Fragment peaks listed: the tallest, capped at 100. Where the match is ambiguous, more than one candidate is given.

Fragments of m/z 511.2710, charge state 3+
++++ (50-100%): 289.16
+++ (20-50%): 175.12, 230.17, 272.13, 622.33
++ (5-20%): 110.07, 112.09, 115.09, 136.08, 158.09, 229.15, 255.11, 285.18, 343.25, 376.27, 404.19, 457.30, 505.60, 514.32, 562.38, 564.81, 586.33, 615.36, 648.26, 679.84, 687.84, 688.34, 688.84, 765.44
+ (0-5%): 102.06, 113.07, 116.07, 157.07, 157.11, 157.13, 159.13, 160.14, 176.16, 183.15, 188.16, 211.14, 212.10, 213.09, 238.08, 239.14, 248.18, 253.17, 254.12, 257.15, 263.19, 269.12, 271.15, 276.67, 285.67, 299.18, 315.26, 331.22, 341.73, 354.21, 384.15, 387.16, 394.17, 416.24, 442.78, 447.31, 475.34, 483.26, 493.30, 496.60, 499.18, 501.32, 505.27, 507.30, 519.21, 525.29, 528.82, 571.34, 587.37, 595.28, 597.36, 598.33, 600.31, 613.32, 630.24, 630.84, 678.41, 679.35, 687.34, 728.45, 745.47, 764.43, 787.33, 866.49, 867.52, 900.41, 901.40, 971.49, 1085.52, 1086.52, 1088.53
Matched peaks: 102.06 is imm. E; 112.09 is imm. R-NH3; 157.11 is y(1)-H2O; 158.09 is y(1)-NH3; 175.12 is y(1); 230.17 is intact tag; 271.15 is y(2)-H2O; 272.13 is y(2)-NH3; 289.16 is y(2); 315.26 is a(1); 343.25 is b(1); 387.16 is y(3)-NH3; 394.17 is y(6)-NH3²⁺; 404.19 is y(3); 442.78 is b(6)²⁺; 457.30 is b(2); 505.27 is prec-H2O³⁺; 505.60 is prec-NH3³⁺; 507.30 is b(7)²⁺; 514.32 is b(3); 519.21 is y(4); 564.81 is b(8)²⁺; 587.37 is a(4); 595.28 is y(10)²⁺; 597.36 is b(4)-H2O; 598.33 is b(4)-NH3; 613.32 is b(9)-H2O²⁺; 615.36 is b(4); 622.33 is b(9)²⁺; 630.24 is y(5)-H2O; 648.26 is y(5); 679.35 is b(10)²⁺; 728.45 is b(5); 787.33 is y(6)-NH3; 867.52 is b(6)-NH3; 900.41 is y(7)-NH3
Assignment: [TMT6plex]-LNGTLREDDNR (very high)
PTMs: a TMT 6/10/11-plex tag on the N-terminus; Elemental formula: C59[13C]4H107N20[15N]O23; Monoisotopic mass: 1530.7953 Da; Precursor error: -2.7 ppm; Explained intensity: 63%; Cleavages seen: 10 of 10; Taxon: Mus musculus; Order not shown by the fragments: none

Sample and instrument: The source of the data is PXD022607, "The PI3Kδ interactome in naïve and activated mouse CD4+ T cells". Organism(s): Mus musculus. Sample details: material: CD4+ T cell blasts; extract: streptavidin affinity purification; mixed: p110δ-AviTag vs control pull-down, unstimulated vs TCR-stimulated. enzyme=trypsin. Instrument = Q Exactive Plus; fragmentation = HCD.